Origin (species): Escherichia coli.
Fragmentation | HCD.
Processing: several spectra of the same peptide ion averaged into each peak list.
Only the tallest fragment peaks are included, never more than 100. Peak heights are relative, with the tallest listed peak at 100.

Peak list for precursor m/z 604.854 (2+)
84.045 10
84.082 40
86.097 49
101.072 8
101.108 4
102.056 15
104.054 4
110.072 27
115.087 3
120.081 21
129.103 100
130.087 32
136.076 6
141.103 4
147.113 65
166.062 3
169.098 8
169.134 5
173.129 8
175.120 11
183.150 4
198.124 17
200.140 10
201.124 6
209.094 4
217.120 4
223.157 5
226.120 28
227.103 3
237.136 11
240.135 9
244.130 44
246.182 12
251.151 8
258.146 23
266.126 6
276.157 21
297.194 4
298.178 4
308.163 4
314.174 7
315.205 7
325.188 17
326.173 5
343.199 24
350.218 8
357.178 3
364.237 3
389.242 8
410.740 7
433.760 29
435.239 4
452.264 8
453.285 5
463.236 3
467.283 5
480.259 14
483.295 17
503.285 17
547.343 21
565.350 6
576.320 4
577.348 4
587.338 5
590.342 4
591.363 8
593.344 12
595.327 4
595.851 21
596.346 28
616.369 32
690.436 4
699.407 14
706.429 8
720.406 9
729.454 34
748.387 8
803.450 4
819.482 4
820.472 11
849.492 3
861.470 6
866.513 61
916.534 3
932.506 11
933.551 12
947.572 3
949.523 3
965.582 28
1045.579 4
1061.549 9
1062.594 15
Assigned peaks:
y1 147.113
y2 276.157
y3 389.242
y4 503.285
y5 616.369
y6 729.454
y7 866.513
y7++ 433.760
y8 965.582
y8++ 483.295
y9++ 547.343
b2 244.130
b3 343.199
b4 480.259
b5 593.344
b6 706.429
b7 820.472
b7++ 410.740
b8 933.551
b8++ 467.283
b9 1062.594
y1-H2O 129.103
y1-NH3 130.087
y2-H2O 258.146
y7-NH3 849.492
y8-H2O 947.572
b2-H2O 226.120
b2-NH3 227.103
b3-H2O 325.188
b3-NH3 326.173
b4-NH3 463.236
b5-NH3 576.320
b7-NH3 803.450
b8-NH3 916.534
b9-NH3 1045.579
a3 315.205
a4 452.264
a5 565.350
precursor-H2O++ 595.851
precursor-NH3++ 596.346
HI-CO internal 223.157
VH internal 237.136
HI internal 251.151
VHI internal 350.218
NLE internal 357.178
HII internal 364.237
immonium E-H2O 84.045
immonium K-NH3 84.082
immonium L/I 86.097
immonium K 101.108
immonium E 102.056
immonium H 110.072
Rank 1: N(deam)KVHIINLEK
ID confidence: very high
Modified residues: deamidation on N1; Theoretical neutral mass: 1207.6925 Da; Explained intensity: 78%; Backbone bonds with an ion: 9 of 9; From protein: Small ribosomal subunit protein uS2 (rpsB, P0A7V0); Residues: 36-45; Taxon: Escherichia coli; Residues whose order the peaks leave open: none